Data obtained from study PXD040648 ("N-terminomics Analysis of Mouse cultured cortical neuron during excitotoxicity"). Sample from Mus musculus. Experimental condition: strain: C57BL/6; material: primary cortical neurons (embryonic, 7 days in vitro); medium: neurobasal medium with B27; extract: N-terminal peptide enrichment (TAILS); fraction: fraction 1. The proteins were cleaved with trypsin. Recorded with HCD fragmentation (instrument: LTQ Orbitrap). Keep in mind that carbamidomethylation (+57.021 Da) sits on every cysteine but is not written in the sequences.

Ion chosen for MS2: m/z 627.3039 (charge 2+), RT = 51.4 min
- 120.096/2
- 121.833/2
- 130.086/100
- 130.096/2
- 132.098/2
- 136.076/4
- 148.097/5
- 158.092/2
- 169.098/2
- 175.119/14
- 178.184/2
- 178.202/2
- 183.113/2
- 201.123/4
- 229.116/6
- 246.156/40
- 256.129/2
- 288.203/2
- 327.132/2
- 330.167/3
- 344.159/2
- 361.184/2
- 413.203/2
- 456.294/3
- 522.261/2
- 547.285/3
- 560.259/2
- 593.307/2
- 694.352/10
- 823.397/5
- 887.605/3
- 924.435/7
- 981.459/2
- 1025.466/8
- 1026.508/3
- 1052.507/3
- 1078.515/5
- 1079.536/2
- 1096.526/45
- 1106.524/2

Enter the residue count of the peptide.
Peptide length = 11 residues.

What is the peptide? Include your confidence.
[+28.0313]-EATTEFSVDAR
Confidence: 0.90

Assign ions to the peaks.
130.086 → a1
158.092 → y1-NH3
175.119 → y1
201.123 → a2
229.116 → b2
246.156 → y2
330.167 → b3
344.159 → y3-NH3
361.184 → y3
413.203 → b4-H2O
547.285 → y5
560.259 → b5
694.352 → y6
823.397 → y7
924.435 → y8
1078.515 → y10-H2O
1096.526 → y10

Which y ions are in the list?
y1, y2, y3, y5, y6, y7, y8 and y10.

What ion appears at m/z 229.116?
m/z 229.116, ion b2, the first 2 residues (EA), charge 1+.

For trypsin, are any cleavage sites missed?
The peptide contains none.

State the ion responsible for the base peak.
The annotation at m/z 130.086 is a1, which stands for the first residue (E), charge 1+, minus CO.